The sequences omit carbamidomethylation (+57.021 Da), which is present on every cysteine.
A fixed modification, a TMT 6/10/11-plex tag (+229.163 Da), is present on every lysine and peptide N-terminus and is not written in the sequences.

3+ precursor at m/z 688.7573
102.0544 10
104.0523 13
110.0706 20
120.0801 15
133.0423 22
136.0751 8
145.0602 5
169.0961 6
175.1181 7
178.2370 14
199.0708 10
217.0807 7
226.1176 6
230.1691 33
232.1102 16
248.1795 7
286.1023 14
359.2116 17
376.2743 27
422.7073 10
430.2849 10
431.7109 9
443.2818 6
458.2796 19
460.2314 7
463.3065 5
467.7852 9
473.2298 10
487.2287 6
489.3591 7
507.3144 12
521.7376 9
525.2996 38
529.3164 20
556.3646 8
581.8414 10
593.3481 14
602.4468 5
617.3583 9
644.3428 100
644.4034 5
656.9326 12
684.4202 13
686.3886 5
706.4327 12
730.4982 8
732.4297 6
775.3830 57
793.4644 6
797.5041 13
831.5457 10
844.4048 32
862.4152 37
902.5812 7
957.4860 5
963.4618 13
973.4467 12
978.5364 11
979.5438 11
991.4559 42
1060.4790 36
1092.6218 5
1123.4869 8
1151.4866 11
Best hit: NVLQLHDLATGALLK
Conf.: very high, 99%
Modified residues: only the fixed ones
Formula: C88[13C]8H164N22[15N]2O25
Theoretical neutral mass: 2063.2509 Da
Mass error: -0.4 ppm
From protein: Prolyl endopeptidase (PREP, A0ABI7VX42)
Order taken from the database: N1-V2, G11-A12
Marked peaks: 525.2996 b7++ | 230.1691 tag ion | 376.2743 y1 | 110.0706 imm H | 797.5041 b5 | 684.4202 b4 | 581.8414 b8++ | 831.5457 y6 | 467.7852 b6++ | 617.3583 b9++ | 556.3646 b3 | 730.4982 y5 | 489.3591 y2 | 902.5812 y7 | 443.2818 b2 | 602.4468 y3

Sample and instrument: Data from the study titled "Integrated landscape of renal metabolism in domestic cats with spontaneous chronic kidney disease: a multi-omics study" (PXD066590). The specimen is from Felis catus. Recorded for this sample: material: kidney cortex. The sample was digested using trypsin. Recorded on Orbitrap Fusion Lumos.